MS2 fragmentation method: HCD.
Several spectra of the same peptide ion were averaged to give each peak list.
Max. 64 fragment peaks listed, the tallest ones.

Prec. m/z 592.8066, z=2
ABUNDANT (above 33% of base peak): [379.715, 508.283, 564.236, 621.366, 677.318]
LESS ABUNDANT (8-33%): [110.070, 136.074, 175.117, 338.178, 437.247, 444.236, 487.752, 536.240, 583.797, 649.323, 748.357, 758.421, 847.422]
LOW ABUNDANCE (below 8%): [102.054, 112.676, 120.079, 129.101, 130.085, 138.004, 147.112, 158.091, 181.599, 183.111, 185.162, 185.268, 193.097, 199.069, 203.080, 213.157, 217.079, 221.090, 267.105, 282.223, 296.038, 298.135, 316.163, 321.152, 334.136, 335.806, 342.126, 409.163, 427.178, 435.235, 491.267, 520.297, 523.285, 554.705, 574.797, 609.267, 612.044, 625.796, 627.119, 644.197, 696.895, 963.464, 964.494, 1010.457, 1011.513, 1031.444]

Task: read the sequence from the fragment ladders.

Precursor: m/z 592.8066; charge: 2+; neutral mass: 1183.599 Da.

y fragments, read from the C-terminus, starting with one water and one proton (19.018):
y1 175.117: +156.099 = R
y2 338.178: +163.061 = Y
y3 437.247: +99.069 = V
y4 508.283: +71.036 = A
y5 621.366: +113.083 = L/I
y6 758.421: +137.055 = H
Last y ion to whole peptide (MH+): 426.18 = a stretch of undetermined residues

b series read N-terminus first; origin at a proton (1.007):
b? 298.135: +297.128 = a stretch of undetermined residues
b? 427.178: +129.043 = E
b? 564.236: +137.058 = H
b? 677.318: +113.082 = L/I
b? 748.357: +71.039 = A
b? 847.422: +99.065 = V
From the last b ion to the whole peptide (MH+ - H2O): 319.17 = perhaps R + Y (order unknown)

That gives [297.128]EHLAVYR; these steps do not settle the rest. Leu and Ile weigh the same, so both are written L.

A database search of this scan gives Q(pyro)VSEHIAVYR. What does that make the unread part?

Q(pyro)VS weighs 297.132, for the gap of 297.128.
Total: 1183.599 Da calculated, 1183.599 Da from the precursor.

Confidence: 0.99
Assignments: y1 = 175.12, y2 = 338.18, y3 = 437.25, y4 = 508.28, y5 = 621.37, y6 = 758.42, y6^2+ = 379.72, y7^2+ = 444.24, y8^2+ = 487.75, b3 = 298.14, b4 = 427.18, b5 = 564.24, b6 = 677.32, b7 = 748.36, b8 = 847.42, y1-NH3 = 158.09, y2-NH3 = 321.15, y7-H2O^2+ = 435.24, b2-H2O = 193.10, b4-H2O = 409.16, a2 = 183.11, a5 = 536.24, a6 = 649.32, precursor-H2O^2+ = 583.80, internal SE-H2O = 199.07, internal SE = 217.08, internal EH = 267.11, imm. E = 102.05, imm. H = 110.07, imm. Y = 136.07